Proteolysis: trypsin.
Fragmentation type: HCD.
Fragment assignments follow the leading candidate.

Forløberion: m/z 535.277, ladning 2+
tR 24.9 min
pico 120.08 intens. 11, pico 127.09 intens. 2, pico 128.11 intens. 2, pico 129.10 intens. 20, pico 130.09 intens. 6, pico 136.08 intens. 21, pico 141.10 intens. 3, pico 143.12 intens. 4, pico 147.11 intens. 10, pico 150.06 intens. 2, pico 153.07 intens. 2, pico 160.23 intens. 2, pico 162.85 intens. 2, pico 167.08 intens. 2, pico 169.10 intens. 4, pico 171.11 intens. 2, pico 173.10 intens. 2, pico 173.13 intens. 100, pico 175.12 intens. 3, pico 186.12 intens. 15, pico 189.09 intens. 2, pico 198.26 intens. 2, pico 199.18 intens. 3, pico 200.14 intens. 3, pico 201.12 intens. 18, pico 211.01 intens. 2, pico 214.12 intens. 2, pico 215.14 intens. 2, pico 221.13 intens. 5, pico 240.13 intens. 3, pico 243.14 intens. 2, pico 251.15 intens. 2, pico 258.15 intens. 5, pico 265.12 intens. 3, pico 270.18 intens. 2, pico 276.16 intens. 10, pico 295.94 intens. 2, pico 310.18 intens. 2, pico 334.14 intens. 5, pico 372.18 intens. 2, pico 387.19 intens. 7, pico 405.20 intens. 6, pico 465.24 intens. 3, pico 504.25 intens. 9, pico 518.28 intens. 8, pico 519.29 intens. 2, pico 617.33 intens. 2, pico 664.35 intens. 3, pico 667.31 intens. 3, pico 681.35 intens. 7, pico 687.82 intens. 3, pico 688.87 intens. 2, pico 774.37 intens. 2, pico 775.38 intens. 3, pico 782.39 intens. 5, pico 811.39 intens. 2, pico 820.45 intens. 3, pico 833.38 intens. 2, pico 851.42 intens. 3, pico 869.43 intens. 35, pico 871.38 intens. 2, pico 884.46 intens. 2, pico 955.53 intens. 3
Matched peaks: [(147.11, "y1 +K"), (276.16, "y2 +E"), (405.20, "y3 +E"), (518.28, "y4 +L"), (681.35, "y5 +Y"), (782.39, "y6 +T"), (869.43, "y7 +S"), (201.12, "b2 +SL"), (129.10, "y1-H2O"), (130.09, "y1-NH3"), (258.15, "y2-H2O"), (387.19, "y3-H2O"), (851.42, "y7-H2O"), (173.13, "a2"), (189.09, "internal ST"), (215.14, "internal LE-CO"), (243.14, "internal LE"), (265.12, "internal TY"), (372.18, "internal LEE"), (465.24, "internal LSTY"), (136.08, "immonium Y")]
First choice: SLSTYLEEK
Posterior probability: 0.99
Monoisotopic mass: 1068.5339 Da
Explained intensity: 67%
Bonds covered: 7 of 8
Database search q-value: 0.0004
Neutral mass: 1068.539 Da
Stretches of unproven order: S1-L2